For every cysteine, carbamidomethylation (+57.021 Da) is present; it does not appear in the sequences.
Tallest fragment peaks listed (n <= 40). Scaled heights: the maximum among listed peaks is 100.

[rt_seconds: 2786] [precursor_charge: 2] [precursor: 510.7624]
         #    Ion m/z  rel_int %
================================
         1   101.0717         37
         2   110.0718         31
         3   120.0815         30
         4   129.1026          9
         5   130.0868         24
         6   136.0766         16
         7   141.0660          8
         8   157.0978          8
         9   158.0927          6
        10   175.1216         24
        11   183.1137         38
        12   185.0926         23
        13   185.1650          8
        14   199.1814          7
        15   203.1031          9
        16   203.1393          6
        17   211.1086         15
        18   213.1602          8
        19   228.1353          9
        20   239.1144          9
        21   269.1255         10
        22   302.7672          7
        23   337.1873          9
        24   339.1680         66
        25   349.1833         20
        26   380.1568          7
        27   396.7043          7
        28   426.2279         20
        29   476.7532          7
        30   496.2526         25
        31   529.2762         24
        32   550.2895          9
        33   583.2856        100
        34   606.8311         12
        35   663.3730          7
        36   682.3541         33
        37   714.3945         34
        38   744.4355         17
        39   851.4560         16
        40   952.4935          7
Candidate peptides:
1) [-17.0265]-QVQVSFSSR, probability 0.99
Mods: cyclisation to pyroglutamate on the N-terminus; Error: +6.5 ppm; Explained intensity: 54%; Bond coverage: 6 of 8
Assignments:
y1	175.12
y3	349.18
y4	496.25
y5	583.29
y6	682.35
b2	211.11
b3	339.17
y1-17	158.09
y7-18^2	396.70
a2	183.11
int VQ	228.14
immonium Q	101.07
immonium F	120.08
Probable second peptide in the scan: TTEPNGLILFTHGKPQER (4+, m/z 510.28): b2 203.10, y4 529.28, y6 714.39, y7 851.46, y8 952.49

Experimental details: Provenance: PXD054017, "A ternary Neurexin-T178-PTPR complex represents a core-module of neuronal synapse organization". Organisms in this study: Mus musculus and Rattus norvegicus. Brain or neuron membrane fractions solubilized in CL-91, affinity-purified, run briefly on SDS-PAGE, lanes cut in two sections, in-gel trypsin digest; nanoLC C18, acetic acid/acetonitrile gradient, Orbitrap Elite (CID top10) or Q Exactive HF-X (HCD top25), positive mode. Enzymatic digestion was performed using trypsin. Fragmentation technique: HCD.